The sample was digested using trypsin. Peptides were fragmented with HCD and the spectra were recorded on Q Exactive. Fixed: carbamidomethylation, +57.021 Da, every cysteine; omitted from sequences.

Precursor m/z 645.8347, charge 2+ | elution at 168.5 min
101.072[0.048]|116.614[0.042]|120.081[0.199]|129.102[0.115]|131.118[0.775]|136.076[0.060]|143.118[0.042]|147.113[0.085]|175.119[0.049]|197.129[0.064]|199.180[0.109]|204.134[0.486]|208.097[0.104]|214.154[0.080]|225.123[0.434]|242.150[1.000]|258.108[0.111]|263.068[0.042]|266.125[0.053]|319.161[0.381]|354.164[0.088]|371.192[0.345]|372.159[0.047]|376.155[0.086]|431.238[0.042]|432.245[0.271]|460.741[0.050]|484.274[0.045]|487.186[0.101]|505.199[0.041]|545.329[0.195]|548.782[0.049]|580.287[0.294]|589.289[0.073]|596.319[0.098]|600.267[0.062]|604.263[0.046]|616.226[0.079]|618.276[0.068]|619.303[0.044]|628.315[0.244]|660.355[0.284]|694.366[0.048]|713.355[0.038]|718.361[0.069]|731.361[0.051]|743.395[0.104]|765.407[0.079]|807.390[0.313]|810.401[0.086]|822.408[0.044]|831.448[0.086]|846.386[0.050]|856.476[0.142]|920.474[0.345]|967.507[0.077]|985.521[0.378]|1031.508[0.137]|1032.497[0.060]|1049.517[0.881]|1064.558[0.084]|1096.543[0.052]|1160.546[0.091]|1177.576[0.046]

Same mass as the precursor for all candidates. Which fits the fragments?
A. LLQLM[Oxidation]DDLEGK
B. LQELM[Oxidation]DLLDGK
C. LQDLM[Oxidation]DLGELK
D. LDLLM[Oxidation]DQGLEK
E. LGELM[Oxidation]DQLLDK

B, sequence LQELM[Oxidation]DLLDGK.

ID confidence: 99%
Interpreted peaks: 242.150 (b2); 1049.517 (y9); 204.134 (y2); 225.123 (b2-NH3); 319.161 (y3); 985.521 (y9-CH4SO); 371.192 (b3); 920.474 (y8); 807.390 (y7); 580.287 (y10-H2O++); 660.355 (y6); 432.245 (y4); 545.329 (y5); 856.476 (y8-CH4SO); 1031.508 (y9-H2O); 129.102 (y1-H2O); 258.108 (internal QE); 743.395 (y7-CH4SO); 1160.546 (y10-NH3); 354.164 (b3-NH3); 376.155 (internal LM[Oxidation]D); 147.113 (y1); 214.154 (a2); 589.289 (y10++); 1032.497 (y9-NH3); 460.741 (y8++); 101.072 (imm. Q); 1177.576 (y10); 484.274 (b4); 263.068 (internal M[Oxidation]D); 505.199 (internal ELM[Oxidation]D)